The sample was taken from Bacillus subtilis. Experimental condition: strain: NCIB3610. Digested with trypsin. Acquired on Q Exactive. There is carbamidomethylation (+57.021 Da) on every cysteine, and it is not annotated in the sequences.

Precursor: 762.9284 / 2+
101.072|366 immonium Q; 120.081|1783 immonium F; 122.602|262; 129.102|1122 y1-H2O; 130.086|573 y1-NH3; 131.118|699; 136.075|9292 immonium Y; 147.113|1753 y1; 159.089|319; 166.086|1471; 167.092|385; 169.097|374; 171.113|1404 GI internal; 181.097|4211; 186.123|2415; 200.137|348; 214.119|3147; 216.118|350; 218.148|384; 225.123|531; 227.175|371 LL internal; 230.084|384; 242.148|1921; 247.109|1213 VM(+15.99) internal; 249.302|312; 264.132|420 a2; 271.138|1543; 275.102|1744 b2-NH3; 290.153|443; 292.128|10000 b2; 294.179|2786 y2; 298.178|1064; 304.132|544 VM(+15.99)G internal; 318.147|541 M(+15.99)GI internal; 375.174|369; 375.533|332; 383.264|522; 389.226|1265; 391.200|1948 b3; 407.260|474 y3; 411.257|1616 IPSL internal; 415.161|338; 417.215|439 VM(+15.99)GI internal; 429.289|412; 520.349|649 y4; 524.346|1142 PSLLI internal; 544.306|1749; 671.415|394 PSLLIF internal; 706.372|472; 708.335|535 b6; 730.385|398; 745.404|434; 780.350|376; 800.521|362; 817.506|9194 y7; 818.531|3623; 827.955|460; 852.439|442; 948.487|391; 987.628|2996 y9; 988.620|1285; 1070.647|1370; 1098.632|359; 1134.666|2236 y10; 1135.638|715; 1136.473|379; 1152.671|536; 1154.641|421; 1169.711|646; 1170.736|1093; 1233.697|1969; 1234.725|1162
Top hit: YQVM(+15.99)GIPSLLIFK (firm, 99%)
Mods: oxidation on M4
Error: +0.0 ppm
Intensity explained: 57%
Backbone bonds with an ion: 8 of 12
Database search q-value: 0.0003
Organism: Bacillus subtilis
Precursor neutral mass: 1523.842 Da